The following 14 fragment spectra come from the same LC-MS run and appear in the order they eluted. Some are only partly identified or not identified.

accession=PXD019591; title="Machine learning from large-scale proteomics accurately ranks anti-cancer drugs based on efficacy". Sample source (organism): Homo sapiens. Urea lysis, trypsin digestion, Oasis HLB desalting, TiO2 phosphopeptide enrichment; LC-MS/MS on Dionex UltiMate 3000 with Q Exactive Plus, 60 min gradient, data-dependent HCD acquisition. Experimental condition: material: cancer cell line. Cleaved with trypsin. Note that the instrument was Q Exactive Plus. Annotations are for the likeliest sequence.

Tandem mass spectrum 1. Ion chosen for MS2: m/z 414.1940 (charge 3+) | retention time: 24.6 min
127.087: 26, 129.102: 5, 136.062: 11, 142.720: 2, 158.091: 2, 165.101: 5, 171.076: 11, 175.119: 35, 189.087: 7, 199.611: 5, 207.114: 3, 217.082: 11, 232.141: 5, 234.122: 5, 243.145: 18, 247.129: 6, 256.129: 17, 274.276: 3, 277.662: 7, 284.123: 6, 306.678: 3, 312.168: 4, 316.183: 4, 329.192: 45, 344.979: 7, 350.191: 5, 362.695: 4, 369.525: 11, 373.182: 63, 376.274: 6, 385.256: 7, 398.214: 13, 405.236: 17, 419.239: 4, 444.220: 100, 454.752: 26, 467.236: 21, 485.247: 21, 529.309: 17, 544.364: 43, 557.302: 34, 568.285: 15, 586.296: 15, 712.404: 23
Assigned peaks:
y(1) +R: 175.119
y(2) +G: 232.141
y(3) +P: 329.192
y(3)++: 165.101
b(3) +RTD: 373.182
b(4) +A: 444.220
b(5) +L: 557.302
y(1)-NH3: 158.091
y(3)-NH3: 312.168
y(4)-H3PO4: 398.214
y(4)-H3PO4++: 199.611
y(5)-H3PO4: 485.247
y(6)-H3PO4: 586.296
y(7)-H3PO4++: 350.191
a(5): 529.309
internal-TS-H2O: 171.076
internal-TS: 189.087
internal-TD: 217.082
Possible peptides:
  RTDALTSS(ph)PGR	fairly confident, 95%

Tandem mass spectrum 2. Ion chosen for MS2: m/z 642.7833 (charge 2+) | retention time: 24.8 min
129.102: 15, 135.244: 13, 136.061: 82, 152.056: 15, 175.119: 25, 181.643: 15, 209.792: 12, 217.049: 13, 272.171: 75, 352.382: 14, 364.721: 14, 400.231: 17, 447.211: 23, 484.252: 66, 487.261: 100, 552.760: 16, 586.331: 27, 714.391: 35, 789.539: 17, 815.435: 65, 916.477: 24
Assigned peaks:
y(1) +R: 175.119
y(2) +P: 272.171
y(3) +Q: 400.231
y(4) +S: 487.261
y(5) +V: 586.331
y(6) +Q: 714.391
y(7) +T: 815.435
y(8) +T: 916.477
Possible peptides:
  S(ph)NSTTQVSQPR	tentative, 55%
  SNS(ph)TTQVSQPR	tentative, 40%

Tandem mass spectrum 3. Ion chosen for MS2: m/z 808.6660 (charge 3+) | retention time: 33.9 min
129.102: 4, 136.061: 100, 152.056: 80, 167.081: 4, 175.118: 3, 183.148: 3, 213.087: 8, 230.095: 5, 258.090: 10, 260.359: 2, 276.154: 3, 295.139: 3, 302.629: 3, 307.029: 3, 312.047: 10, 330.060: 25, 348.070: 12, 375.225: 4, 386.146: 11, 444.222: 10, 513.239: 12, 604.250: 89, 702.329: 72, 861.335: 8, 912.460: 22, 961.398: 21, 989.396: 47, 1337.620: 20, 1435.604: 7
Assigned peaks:
y(2) +EK: 276.154
y(6): 702.329
y(8) +PL: 912.460
y(13): 1435.604
b(4): 444.222
b(5) +C(cam): 604.250
b(5)++: 302.629
b(7) +PC(cam): 861.335
b(8) +Q: 989.396
y(1)-H2O: 129.102
y(13)-H3PO4: 1337.620
b(18)-H3PO4++: 961.398
internal-PD: 213.087
internal-C(cam)P-CO: 230.095
internal-C(cam)P: 258.090
internal-PC(cam)Q: 386.146
Possible peptides:
  RSEAC(cam)PC(cam)QPDSGS(ph)PLPAEEEK	leaning, 75%
  RSEAC(cam)PC(cam)QPDS(ph)GSPLPAEEEK	doubtful, 15%

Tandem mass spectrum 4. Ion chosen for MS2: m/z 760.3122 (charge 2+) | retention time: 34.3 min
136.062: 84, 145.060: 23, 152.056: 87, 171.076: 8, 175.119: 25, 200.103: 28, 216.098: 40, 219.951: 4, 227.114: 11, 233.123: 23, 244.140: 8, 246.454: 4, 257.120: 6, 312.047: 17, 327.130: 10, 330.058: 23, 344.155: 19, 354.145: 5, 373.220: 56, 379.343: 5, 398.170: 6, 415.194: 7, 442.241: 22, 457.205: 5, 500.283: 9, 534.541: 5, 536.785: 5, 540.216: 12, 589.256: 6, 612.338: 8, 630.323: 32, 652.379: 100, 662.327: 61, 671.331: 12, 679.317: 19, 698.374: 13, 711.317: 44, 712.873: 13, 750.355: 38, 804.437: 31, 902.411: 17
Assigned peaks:
y(1) +R: 175.119
y(3) +PT: 373.220
y(4) +S(ph): 540.216
y(6) +PL: 750.355
b(2) +SG: 145.060
b(3) +A: 216.098
b(4) +Q: 344.155
b(5) +A: 415.194
y(4)-H3PO4: 442.241
y(6)-H3PO4: 652.379
b(4)-NH3: 327.130
b(5)-NH3: 398.170
parent-H3PO4++: 711.317
internal-AQ: 200.103
Possible peptides:
  SGAQAS(ph)STPLS(ph)PTR	leaning, 80%
  SGAQASST(ph)PLS(ph)PTR	doubtful, 15%
  SGAQASS(ph)TPLS(ph)PTR	doubtful, 5%

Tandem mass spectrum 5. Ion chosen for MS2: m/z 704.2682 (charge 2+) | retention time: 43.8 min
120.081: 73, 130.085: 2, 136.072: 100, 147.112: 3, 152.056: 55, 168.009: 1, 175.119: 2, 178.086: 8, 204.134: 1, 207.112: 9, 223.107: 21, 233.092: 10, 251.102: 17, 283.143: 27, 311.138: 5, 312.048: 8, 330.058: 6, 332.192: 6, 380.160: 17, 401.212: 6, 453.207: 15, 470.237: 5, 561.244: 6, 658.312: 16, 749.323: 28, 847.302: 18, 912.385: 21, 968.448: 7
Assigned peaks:
y(1) +K: 147.112
y(3) +GQ: 332.192
y(7): 847.302
b(2) +YS: 251.102
y(1)-NH3: 130.085
y(4)-H2O: 401.212
y(7)-H3PO4: 749.323
y(8)-H3PO4: 912.385
b(2)-H2O: 233.092
b(3)-H2O: 380.160
a(2): 223.107
internal-FY-CO: 283.143
internal-FY: 311.138
imm F: 120.081
Possible peptides:
  YSFYST(ph)C(cam)SGQK	tentative, 45%
  YSFYS(ph)TC(cam)SGQK	tentative, 45%
  YSFYSTC(cam)S(ph)GQK	doubtful, 10%

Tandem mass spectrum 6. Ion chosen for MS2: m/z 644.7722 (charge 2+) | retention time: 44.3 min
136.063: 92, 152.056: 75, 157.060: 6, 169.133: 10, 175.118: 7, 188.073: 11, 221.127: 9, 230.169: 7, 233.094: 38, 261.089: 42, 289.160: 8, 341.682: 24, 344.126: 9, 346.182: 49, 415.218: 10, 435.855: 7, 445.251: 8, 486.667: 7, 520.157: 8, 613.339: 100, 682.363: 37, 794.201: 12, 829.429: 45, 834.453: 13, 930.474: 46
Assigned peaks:
y(1) +R: 175.118
y(2) +N: 289.160
y(3) +G: 346.182
y(4) +V: 445.251
y(6) +PA: 613.339
b(2) +ME: 261.089
y(7)-H3PO4: 682.363
y(7)-H3PO4++: 341.682
y(8)-H3PO4: 829.429
y(8)-H3PO4++: 415.218
y(9)-H3PO4: 930.474
b(3)-H2O: 344.126
a(2): 233.094
Possible peptides:
  METFS(ph)PAVGNR	confident, 99%

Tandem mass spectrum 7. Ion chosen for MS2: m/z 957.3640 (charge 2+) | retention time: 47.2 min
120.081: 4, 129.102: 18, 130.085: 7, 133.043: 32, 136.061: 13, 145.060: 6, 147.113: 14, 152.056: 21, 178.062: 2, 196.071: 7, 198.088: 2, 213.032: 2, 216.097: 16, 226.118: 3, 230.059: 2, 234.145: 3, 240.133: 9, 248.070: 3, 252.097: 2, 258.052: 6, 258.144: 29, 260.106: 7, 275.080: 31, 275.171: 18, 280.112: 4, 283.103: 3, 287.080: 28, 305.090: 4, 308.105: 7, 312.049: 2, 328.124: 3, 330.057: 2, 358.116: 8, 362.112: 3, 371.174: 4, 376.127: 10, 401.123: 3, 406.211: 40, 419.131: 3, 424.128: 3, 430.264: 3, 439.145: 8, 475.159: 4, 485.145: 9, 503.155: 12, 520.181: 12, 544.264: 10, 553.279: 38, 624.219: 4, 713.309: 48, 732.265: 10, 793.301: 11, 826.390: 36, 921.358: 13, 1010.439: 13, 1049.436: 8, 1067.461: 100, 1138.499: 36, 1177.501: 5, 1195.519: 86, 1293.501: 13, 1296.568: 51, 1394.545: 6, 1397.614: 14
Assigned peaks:
y(1) +K: 147.113
y(2) +Q: 275.171
y(3) +M: 406.211
y(4) +F: 553.279
y(5) +C(cam): 713.309
y(6) +I: 826.390
y(11): 1293.501
y(12) +T: 1394.545
b(2) +GS: 145.060
b(3) +C(cam): 305.090
b(4) +N: 419.131
b(5) +T: 520.181
y(1)-H2O: 129.102
y(1)-NH3: 130.085
y(2)-NH3: 258.144
y(8)-H3PO4: 1010.439
y(9)-H3PO4: 1067.461
y(10)-H3PO4: 1138.499
y(11)-H3PO4: 1195.519
y(12)-H3PO4: 1296.568
y(13)-H3PO4: 1397.614
b(3)-H2O: 287.080
b(4)-H2O: 401.123
b(5)-NH3: 503.155
b(8)-NH3: 732.265
internal-NT-H2O: 198.088
internal-NT: 216.097
internal-SC(cam)-H2O: 230.059
internal-SC(cam): 248.070
internal-MQ: 260.106
internal-C(cam)N: 275.080
internal-C(cam)F-CO: 280.112
internal-C(cam)F: 308.105
internal-C(cam)NT-H2O: 358.116
internal-SC(cam)N: 362.112
internal-C(cam)NT: 376.127
internal-C(cam)FM: 439.145
imm F: 120.081
imm C(cam): 133.043
Possible peptides:
  GSC(cam)NTTGAGS(ph)DIC(cam)FMQK	confident, 99%

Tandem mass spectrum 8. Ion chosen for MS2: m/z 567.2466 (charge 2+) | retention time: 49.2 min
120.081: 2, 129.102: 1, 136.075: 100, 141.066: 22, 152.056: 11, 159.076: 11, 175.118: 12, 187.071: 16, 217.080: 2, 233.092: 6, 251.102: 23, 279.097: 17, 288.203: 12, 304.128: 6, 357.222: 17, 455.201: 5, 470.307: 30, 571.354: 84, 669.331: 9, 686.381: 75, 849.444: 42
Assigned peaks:
y(1) +R: 175.118
y(2) +L: 288.203
y(3) +S(ph): 455.201
y(5) +TL: 669.331
b(2) +AD: 187.071
y(3)-H3PO4: 357.222
y(4)-H3PO4: 470.307
y(5)-H3PO4: 571.354
y(6)-H3PO4: 686.381
y(7)-H3PO4: 849.444
a(2): 159.076
internal-DT: 217.080
internal-DY-CO: 251.102
internal-DY: 279.097
imm Y: 136.075
Possible peptides:
  ADYDTLS(ph)LR	confident, 99%

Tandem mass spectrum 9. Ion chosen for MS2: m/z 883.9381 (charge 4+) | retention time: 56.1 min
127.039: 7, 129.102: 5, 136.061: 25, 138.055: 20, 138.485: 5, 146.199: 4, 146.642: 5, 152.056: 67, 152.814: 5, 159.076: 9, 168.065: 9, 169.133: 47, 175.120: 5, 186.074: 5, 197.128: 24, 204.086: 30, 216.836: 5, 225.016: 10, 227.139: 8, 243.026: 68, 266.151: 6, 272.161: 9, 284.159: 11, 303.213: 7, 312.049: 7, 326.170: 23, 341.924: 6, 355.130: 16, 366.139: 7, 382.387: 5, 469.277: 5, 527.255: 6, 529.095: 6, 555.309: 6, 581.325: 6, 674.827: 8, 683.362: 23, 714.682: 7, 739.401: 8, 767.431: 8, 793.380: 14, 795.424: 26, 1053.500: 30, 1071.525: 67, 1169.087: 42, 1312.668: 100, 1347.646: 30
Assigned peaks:
y(2) +RK: 303.213
y(5) +QHD: 683.362
y(9): 1053.500
y(9)++: 527.255
b(2) +SA: 159.076
b(3) +L: 272.161
b(6) +PVS: 555.309
b(8) +PS: 739.401
y(1)-H2O: 129.102
y(12)-H3PO4: 1347.646
y(19)-H3PO4++: 1071.525
internal-PVS-H2O: 266.151
internal-PVS: 284.159
internal-PVE: 326.170
internal-PVSPSI: 581.325
Possible peptides:
  SALPVSPSISSAPVPVEIENLPQS(ph)PGTDQHDRK	fairly confident, 90%

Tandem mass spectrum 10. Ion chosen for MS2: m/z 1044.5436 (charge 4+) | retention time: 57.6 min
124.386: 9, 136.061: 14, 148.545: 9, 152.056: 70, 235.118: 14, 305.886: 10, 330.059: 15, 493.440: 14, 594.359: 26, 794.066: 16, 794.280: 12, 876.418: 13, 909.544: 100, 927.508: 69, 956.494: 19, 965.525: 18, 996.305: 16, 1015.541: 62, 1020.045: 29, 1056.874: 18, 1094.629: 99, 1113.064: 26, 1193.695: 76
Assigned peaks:
y(8): 909.544
y(10) +NA: 1094.629
y(11) +V: 1193.695
y(17)++: 927.508
b(6): 594.359
parent-H3PO4++++: 1020.045
internal-PH: 235.118
Possible peptides:
  KPGTPLPPPATS(ph)PSSPRPLS(ph)PVPHVNNVVNAPLSINIPR	doubtful, 15%
  KPGTPLPPPATS(ph)PSS(ph)PRPLSPVPHVNNVVNAPLSINIPR	doubtful, 15%
  KPGTPLPPPATSPSS(ph)PRPLS(ph)PVPHVNNVVNAPLSINIPR	doubtful, 10%
  another sequence or form	tentative, 60%

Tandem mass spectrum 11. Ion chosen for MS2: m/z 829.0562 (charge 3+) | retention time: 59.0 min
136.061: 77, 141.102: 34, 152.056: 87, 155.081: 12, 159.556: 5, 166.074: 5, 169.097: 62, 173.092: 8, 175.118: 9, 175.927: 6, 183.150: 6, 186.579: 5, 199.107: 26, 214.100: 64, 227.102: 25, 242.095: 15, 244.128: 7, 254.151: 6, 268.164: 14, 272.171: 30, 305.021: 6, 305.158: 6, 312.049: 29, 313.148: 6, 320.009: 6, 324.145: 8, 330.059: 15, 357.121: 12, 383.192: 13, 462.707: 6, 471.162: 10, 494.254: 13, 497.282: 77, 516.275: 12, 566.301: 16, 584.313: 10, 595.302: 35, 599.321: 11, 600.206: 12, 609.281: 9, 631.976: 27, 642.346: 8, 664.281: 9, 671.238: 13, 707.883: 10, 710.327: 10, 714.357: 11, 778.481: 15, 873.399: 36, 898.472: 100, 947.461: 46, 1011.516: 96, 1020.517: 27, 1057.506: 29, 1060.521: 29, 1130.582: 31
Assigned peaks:
y(1) +R: 175.118
y(2) +P: 272.171
y(4) +PQ: 497.282
y(5) +S(ph): 664.281
b(2) +AP: 169.097
b(3) +V: 268.164
b(5) +PE: 494.254
y(5)-H3PO4: 566.301
y(9)-H3PO4++: 516.275
y(17)-H3PO4++: 947.461
y(19)-H3PO4++: 1060.521
a(2): 141.102
internal-PGLD: 383.192
internal-PEPGLD: 609.281
Possible peptides:
  APVPEPGLDLSLS(ph)PRPDS(ph)PQPR	leaning, 70%
  APVPEPGLDLS(ph)LSPRPDS(ph)PQPR	doubtful, 20%

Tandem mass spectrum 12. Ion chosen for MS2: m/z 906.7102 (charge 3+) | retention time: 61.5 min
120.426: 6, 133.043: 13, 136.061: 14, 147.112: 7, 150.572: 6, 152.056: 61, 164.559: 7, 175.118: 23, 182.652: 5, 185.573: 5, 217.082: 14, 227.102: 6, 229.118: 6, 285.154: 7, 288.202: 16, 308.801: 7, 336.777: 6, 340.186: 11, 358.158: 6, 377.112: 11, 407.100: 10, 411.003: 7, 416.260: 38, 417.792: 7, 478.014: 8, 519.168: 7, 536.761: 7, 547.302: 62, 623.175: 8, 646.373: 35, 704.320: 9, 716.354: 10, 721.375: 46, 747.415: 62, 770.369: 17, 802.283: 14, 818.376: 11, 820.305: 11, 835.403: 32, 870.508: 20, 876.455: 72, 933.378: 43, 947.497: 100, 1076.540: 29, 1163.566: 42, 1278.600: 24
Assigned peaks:
y(1) +R: 175.118
y(2) +L: 288.202
y(3) +Q: 416.260
y(4) +M: 547.302
y(5) +V: 646.373
y(6) +T: 747.415
y(7) +E: 876.455
y(8) +A: 947.497
y(9) +E: 1076.540
y(10) +S: 1163.566
y(11) +D: 1278.600
b(7): 820.305
b(8) +I: 933.378
b(7)-H2O: 802.283
b(8)-H3PO4: 835.403
internal-SE: 217.082
internal-SEC(cam): 377.112
imm C(cam): 133.043
Possible peptides:
  NSHS(ph)NSLISEC(cam)MDSEAETVMQLR	tentative, 45%
  NS(ph)HSNSLISEC(cam)MDSEAETVMQLR	tentative, 40%
  NSHSNS(ph)LISEC(cam)MDSEAETVMQLR	doubtful, 10%

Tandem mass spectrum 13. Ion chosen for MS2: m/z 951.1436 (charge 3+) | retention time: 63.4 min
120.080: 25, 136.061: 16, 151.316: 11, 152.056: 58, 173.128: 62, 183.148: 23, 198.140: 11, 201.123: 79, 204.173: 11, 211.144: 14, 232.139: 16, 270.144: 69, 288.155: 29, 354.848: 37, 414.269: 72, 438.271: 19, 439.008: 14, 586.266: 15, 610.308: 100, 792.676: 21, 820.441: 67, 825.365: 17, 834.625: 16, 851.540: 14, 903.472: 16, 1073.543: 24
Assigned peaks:
y(2) +GR: 232.139
y(6): 610.308
y(8) +PL: 820.441
y(11)++ +PSS(ph): 586.266
b(2) +SL: 201.123
b(3) +S: 288.155
y(11)-H3PO4: 1073.543
b(3)-H2O: 270.144
a(2): 173.128
internal-PI-CO: 183.148
internal-PI: 211.144
internal-PILN: 438.271
imm F: 120.080
Possible peptides:
  SLSFPILNPALSQPSQPSS(ph)PLPGSHGR	tentative, 50%
  SLSFPILNPALSQPSQPS(ph)SPLPGSHGR	doubtful, 10%
  another sequence or form	tentative, 40%

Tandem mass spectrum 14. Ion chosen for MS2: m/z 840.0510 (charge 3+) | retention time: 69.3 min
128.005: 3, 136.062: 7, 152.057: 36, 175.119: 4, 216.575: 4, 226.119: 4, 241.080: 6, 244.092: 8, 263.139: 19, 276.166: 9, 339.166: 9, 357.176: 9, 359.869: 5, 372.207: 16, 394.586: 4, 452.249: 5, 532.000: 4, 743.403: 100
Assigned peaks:
y(1) +R: 175.119
y(2) +T: 276.166
y(6): 743.403
y(6)++: 372.207
b(2) +EN: 244.092
b(3) +L: 357.176
b(3)-H2O: 339.166
b(4)-H2O: 452.249
internal-PQ: 226.119
Possible peptides:
  ENLLIGSTSY(ph)VEEEMPQIETR	doubtful, 30%
  ENLLIGS(ph)TSYVEEEMPQIETR	doubtful, 25%
  ENLLIGSTS(ph)YVEEEMPQIETR	doubtful, 20%
  ENLLIGST(ph)SYVEEEMPQIETR	doubtful, 10%